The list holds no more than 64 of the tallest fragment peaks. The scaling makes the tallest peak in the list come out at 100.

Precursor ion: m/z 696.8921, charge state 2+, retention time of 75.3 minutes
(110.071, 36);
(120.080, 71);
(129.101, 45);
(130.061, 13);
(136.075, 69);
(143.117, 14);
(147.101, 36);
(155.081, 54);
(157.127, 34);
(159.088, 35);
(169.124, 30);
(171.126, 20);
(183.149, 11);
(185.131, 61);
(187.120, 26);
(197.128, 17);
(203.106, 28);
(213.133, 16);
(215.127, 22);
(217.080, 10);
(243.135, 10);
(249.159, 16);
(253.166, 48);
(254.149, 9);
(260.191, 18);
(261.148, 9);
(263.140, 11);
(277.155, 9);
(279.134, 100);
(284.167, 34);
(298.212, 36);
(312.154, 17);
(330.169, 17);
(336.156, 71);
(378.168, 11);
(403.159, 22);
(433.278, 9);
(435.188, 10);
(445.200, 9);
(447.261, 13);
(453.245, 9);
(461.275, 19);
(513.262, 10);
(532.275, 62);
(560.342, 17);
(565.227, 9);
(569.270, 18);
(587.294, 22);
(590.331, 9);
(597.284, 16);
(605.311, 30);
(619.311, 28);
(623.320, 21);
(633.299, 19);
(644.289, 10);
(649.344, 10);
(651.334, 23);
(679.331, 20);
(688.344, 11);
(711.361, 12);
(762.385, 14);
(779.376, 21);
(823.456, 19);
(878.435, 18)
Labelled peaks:
  279.134 y2
  336.156 y3
  532.275 y5
  619.311 y6
  185.131 b2
  298.212 b3
  461.275 b4
  560.342 b5
  433.278 a4
  254.149 int(PVG)
  136.075 Y immonium
Hits:
#1 ALLYVITSPVGPY: confident
Mods: none
Chemical formula: C68H105N13O18
Monoisotopic mass: 1391.7701 Da
Error: -0.3 ppm
Neutral mass: 1391.770 Da
Specificity: one end was not made by the enzyme

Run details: Enzyme used for proteolysis: trypsin.